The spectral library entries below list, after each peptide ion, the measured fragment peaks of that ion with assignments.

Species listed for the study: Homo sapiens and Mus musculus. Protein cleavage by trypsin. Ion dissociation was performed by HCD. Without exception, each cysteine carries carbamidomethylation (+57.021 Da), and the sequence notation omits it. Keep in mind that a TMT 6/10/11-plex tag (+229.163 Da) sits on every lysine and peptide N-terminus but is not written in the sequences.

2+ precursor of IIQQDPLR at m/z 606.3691
110.071|5
120.081|2
136.075|8
158.092|4 y1-NH3
165.054|2
173.149|2
175.119|34 y1
175.156|2
183.149|4 internal-PL-CO
188.160|2
211.144|4 internal-PL
228.171|1
230.170|33 intact tag
242.149|1 internal-IQ
248.180|3
264.175|2
271.176|3 y2-NH3
298.187|2
301.244|3
315.259|11 a1
321.155|1
329.239|3
343.254|21 b1
345.197|2
367.245|4 y3-H2O
368.230|11 y3-NH3
376.276|5
385.256|100 y3
428.343|2 a2
456.338|13 b2
458.281|2
483.256|2 y4-NH3
501.288|6
507.315|1
572.324|2
573.311|3
577.306|1
584.396|9 b3
632.332|1
633.332|2
638.357|1
649.345|1
673.369|2
684.460|1 a4
710.365|2
711.366|4
712.454|5 b4
755.497|4
756.405|2 y6
760.385|3
761.388|4
810.456|3 b5-NH3
827.482|52 b5
868.433|2
869.480|7 y7
874.470|2
883.420|3
982.539|3
1037.553|3
1038.538|1
1053.577|6
1054.557|16
1055.574|11
1057.592|7
Confidence: very strong

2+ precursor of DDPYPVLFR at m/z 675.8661
110.071|13
120.080|6 imm. F
136.075|3 imm. Y
175.118|19 y1
183.055|3
197.128|4
200.139|4
228.133|4
230.169|15 intact tag
297.144|4
305.159|6 y2-NH3
310.212|5 internal-PVL
319.694|7
333.692|29
342.205|3
343.161|4
343.255|4
345.196|13 b1
377.219|4
381.707|4
382.203|3
388.238|9
390.713|49
391.214|68
400.277|4
409.202|4
419.715|11
425.244|6
433.257|3
433.758|10
447.253|7
447.757|11
460.223|66 b2
481.271|9
496.260|11
496.757|18
501.323|4
504.768|38
505.270|100
529.316|23
540.805|5
554.803|4
557.278|12 b3
614.364|5 y5-NH3
631.394|4 y5
638.378|4
639.384|4
666.377|11
667.379|12
692.344|5 a4
720.338|22 b4
780.411|4
781.417|4
838.423|5
888.463|4 a6
891.506|77 y7
916.458|11 b6
970.508|5
1006.537|4 y8
1009.534|5
1029.539|6 b7
1192.603|3
1193.599|8
1196.612|5
Confidence: very strong

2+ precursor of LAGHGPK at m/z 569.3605
110.071|18 imm. H
156.076|34
173.149|5
175.118|11
175.156|5
176.159|6
186.153|3
188.159|6
230.170|100 intact tag
246.108|2
248.181|20
255.145|6
288.203|10
292.140|4 internal-HGP
294.218|3
315.260|25 a1
321.200|7
343.255|29 b1
344.213|4
345.200|2
349.710|3
362.163|14
376.277|18 y1
378.281|5
392.280|7
398.238|8 y6(2+)
420.199|3
420.795|4
428.807|8
433.306|3
433.798|2
442.303|3
442.804|16
473.330|3 y2
478.340|8
487.308|4
492.338|4
501.343|7
504.336|19
529.802|2
530.351|3 y3
537.344|5
537.832|9
552.315|7
559.437|5
572.323|4
587.431|13
638.345|4
640.354|3
641.390|7
687.353|2
698.416|4
762.455|3 b6
783.551|4
795.472|42 y6
849.409|3
850.414|4
884.601|6
908.556|4
979.582|3
980.576|11
981.588|12
983.616|11
984.598|3
Confidence: strong

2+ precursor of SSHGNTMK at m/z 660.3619
140.264|7
164.179|7
173.148|9
175.118|11
175.155|9
176.159|14
178.295|9
188.138|7
188.158|18
191.670|8
198.220|8
230.169|100 intact tag
246.065|9
248.178|31
289.206|13 a1
310.367|10
317.201|25 b1
342.454|10
358.229|10
376.274|37 y1
404.232|20 b2
507.315|11 y2
513.298|17 a3
541.290|20 b3
608.365|12 y3
642.361|11
651.362|16
651.861|19
712.364|12
779.425|39 y5
780.415|14
813.401|18 b6
828.435|10
916.470|12
948.296|9
1059.689|10
1090.530|14
1144.555|11
1145.568|15
1161.581|24
1162.585|63
Confidence: very strong